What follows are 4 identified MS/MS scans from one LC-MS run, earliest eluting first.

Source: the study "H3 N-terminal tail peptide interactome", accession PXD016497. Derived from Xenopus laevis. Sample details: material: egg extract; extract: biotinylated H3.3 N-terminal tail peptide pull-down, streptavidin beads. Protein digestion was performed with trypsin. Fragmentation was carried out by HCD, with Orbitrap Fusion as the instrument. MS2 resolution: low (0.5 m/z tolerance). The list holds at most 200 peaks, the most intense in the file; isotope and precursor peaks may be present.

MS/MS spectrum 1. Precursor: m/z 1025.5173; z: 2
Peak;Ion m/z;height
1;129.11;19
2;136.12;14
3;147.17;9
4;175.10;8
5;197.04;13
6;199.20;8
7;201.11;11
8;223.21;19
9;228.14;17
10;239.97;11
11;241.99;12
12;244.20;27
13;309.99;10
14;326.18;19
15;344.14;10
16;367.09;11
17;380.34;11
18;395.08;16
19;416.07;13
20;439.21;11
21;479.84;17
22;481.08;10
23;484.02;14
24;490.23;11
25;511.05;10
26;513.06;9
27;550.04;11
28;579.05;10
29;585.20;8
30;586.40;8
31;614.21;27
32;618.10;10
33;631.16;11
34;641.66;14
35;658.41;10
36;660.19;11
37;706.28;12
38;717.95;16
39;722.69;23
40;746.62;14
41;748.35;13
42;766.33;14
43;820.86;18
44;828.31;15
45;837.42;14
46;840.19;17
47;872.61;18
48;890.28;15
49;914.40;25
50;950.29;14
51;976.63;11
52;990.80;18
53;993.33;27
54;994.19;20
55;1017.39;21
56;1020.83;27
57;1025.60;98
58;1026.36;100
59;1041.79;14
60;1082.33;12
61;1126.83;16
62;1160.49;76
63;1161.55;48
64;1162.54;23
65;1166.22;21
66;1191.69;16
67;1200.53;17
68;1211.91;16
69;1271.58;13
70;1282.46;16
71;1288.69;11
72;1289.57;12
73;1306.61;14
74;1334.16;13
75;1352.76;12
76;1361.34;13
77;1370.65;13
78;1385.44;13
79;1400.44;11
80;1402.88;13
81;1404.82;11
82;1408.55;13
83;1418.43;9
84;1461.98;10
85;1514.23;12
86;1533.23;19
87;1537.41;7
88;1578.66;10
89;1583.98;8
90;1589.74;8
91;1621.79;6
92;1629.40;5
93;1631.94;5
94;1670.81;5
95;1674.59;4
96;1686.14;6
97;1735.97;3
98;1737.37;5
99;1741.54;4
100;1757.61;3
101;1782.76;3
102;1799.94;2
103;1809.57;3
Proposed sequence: AGGSASAM(+15.99)LQPLLDNQIGYK
Est. probability: 99%
Runners-up: none in contention
Peak annotations:
147.17 y1
309.99 y2
367.09 y3
722.69 y6
837.42 y7
950.29 y8
1160.49 y10
1288.69 y11
344.14 b5
890.28 b10
1271.58 y11-NH3
326.18 b5-H2O
631.16 b8-H2O
129.11 b2 or y1-H2O
136.12 imm Y
1161.55 y10+i

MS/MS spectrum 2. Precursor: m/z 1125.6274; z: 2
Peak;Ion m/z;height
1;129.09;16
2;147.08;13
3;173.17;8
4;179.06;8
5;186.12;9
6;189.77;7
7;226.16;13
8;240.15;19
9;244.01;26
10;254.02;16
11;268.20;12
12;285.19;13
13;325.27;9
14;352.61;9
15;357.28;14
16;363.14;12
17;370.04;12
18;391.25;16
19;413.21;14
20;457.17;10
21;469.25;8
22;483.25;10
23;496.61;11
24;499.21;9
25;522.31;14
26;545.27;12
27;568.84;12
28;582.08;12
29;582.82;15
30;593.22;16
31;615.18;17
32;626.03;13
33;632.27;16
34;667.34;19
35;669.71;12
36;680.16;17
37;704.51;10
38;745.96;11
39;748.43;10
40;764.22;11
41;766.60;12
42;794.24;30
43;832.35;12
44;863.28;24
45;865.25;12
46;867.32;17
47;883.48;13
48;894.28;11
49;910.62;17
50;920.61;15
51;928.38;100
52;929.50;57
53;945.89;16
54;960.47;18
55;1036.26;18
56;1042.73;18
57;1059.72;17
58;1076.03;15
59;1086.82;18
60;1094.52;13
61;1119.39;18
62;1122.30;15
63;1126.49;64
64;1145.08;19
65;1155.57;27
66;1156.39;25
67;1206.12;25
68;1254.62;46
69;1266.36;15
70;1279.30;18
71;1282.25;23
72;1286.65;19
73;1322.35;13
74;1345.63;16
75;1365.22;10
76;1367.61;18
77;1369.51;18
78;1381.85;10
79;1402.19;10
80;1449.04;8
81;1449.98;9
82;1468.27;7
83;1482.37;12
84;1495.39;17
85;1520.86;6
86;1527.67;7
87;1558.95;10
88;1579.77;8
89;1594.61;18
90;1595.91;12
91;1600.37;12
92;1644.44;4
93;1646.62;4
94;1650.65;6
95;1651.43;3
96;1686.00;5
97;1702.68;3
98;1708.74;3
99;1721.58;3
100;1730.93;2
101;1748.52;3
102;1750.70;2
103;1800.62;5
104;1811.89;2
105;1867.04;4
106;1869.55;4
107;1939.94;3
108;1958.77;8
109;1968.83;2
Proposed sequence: VANVGNTNLLVNIPQASPTSLK
Est. probability: 99%
Runners-up: none in contention
Protein: Uncharacterized protein LOC100158394 isoform X1 (gatad2a.S, A0A8J0U284); Taxon: Xenopus laevis
Peak annotations:
147.08 y1
545.27 y5
632.27 y6
928.38 y9
1155.57 y11
1254.62 y12
1367.61 y13
1867.04 y18
1076.03 y21²⁺
285.19 b3
883.48 b9
129.09 y1-H2O
615.18 y6-NH3
865.25 b9-H2O
413.21 a5
929.50 y9+i
1156.39 y11+i

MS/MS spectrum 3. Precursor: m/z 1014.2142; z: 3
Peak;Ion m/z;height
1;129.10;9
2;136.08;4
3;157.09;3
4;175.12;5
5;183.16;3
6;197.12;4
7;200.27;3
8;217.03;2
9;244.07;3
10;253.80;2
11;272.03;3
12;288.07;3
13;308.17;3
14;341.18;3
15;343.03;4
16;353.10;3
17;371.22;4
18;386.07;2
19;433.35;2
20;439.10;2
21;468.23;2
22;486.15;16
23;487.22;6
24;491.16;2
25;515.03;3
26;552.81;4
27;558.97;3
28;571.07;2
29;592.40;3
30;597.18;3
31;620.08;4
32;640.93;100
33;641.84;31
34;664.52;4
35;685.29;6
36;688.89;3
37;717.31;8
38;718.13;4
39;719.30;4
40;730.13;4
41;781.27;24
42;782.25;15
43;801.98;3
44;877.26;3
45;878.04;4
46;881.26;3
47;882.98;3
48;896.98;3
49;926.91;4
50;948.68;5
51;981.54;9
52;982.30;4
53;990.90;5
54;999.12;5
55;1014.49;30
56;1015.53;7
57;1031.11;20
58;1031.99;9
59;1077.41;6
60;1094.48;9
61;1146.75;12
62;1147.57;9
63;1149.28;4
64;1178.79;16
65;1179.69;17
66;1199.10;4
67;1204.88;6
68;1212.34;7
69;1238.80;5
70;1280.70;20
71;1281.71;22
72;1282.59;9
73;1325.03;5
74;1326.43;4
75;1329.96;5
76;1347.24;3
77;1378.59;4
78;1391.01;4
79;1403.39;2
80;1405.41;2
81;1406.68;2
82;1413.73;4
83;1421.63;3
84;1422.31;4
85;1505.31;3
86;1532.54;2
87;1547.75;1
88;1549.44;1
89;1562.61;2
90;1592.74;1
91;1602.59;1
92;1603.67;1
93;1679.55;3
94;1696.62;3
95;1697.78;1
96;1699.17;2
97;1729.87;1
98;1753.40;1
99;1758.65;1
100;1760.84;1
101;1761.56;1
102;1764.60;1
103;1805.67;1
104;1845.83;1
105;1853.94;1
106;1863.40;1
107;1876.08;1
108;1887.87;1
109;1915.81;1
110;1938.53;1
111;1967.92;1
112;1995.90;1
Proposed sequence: AKPSSVDPVVPPIPM(+15.99)NDPPPGFRDILLR
Est. probability: 90%
Runners-up: none in contention
Protein: Pyruvate carboxylase (LOC108715122, A0A1L8GCZ4); Taxon: Xenopus laevis
Peak annotations:
175.12 y1
288.07 y2
592.40 y10²⁺
1280.70 y11
640.93 y11²⁺
1031.11 y18²⁺
1178.79 y21²⁺
685.29 b7
1077.41 b11
1760.84 b17
157.09 y1-H2O
1146.75 a12

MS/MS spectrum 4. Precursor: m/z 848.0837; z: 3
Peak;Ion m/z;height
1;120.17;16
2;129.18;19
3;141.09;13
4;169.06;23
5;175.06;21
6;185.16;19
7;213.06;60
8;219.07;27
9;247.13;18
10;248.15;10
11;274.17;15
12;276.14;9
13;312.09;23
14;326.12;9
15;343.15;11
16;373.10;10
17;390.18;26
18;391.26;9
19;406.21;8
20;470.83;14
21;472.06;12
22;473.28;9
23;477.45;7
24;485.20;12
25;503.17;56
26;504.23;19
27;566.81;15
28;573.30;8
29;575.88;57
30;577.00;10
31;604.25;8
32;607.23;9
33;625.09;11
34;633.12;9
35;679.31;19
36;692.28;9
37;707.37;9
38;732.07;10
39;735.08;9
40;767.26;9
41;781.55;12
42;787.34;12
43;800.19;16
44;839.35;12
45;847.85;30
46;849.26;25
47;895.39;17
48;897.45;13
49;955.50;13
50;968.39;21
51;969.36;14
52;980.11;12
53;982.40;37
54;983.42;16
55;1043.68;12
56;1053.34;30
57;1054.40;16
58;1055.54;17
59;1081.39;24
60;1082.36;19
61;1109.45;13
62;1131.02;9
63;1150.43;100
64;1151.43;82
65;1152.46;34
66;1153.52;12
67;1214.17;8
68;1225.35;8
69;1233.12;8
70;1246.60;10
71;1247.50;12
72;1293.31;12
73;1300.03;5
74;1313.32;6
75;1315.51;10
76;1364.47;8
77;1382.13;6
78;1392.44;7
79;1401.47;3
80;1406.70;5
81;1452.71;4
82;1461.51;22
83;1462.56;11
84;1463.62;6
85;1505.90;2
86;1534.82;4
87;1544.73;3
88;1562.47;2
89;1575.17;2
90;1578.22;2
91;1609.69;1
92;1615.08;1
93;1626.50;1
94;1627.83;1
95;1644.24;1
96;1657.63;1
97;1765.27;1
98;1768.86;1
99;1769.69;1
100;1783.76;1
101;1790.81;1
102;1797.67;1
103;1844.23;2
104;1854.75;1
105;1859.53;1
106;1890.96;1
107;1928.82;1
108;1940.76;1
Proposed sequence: VDKDYAFEIPDVPASSEYLEVR
Est. probability: 99%
Runners-up: none in contention
Peak annotations:
175.06 y1
274.17 y2
679.31 y5
895.39 y7
982.40 y8
1053.34 y9
1150.43 y10
575.88 y10²⁺
625.09 y11²⁺
1364.47 y12
1461.51 y13
343.15 b3
692.28 b6
839.35 b7
968.39 b8
1081.39 b9
1392.44 b12
326.12 b3-NH3
604.25 b5-NH3
969.36 b8+i
983.42 y8+i
1054.40 y9+i
1082.36 b9+i
1151.43 y10+i
1462.56 y13+i